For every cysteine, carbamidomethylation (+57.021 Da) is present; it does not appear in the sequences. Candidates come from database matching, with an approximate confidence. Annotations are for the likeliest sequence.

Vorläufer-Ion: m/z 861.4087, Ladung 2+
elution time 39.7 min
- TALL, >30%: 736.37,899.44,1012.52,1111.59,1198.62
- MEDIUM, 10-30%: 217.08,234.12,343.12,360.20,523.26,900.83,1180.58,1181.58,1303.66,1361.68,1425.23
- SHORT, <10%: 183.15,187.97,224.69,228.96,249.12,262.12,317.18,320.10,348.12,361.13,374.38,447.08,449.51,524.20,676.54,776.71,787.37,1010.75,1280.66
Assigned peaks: 217.08: internal-TD, 343.12: b(4)-H2O, 360.20: y(3), 361.13: b(4), 523.26: y(4), 524.20: b(5), 736.37: y(6), 899.44: y(7), 1012.52: y(8), 1111.59: y(9), 1181.58: y(10)-NH3, 1198.62: y(10), 1361.68: y(11)
Proposed sequence: SGTDYSVLYNVYGQR 0.99
Mods: none
Matched intensity: 68%
Cleavages seen: 8 of 14
Taxon: Chaetomium thermophilum
Precursor neutral mass: 1720.803 Da
Order not shown by the fragments: S1-D4, N10-V11, G13-R15

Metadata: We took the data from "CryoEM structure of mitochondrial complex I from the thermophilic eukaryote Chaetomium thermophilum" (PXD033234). Derived from Thermochaetoides thermophila. Sample details: material: purified mitochondrial complex I. Digest: trypsin. Acquisition details: instrument Orbitrap Fusion Lumos, fragmentation HCD.